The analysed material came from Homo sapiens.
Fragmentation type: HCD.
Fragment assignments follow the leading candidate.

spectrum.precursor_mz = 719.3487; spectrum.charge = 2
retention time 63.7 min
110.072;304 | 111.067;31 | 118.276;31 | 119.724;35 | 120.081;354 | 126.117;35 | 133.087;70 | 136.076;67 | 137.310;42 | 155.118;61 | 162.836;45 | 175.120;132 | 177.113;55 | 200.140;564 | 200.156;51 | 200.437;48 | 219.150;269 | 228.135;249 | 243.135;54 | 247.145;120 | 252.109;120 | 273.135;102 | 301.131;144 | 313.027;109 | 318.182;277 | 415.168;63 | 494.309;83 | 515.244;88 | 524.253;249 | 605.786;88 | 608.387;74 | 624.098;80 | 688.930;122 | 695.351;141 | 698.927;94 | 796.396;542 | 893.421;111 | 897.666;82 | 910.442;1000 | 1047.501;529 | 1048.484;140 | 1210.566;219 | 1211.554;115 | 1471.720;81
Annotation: 110.07 H immonium | 120.08 F immonium | 136.08 Y immonium | 175.12 y1 | 200.14 a2 | 228.14 b2 | 252.11 int. HN | 273.14 int. YH-CO | 301.13 int. YH | 515.24 y9-H2O 2+ | 524.25 y9 2+ | 605.79 y10 2+ | 695.35 y6 | 796.40 y7 | 893.42 y8-NH3 | 910.44 y8 | 1047.50 y9 | 1210.57 y10
Candidates:
- NIYHNTASNTFR | 99%
Theoretical neutral mass: 1436.6797 Da; Mass error: +2.2 ppm; Backbone bonds with an ion: 6 of 11; Species: Homo sapiens; Observed mass: 1436.683 Da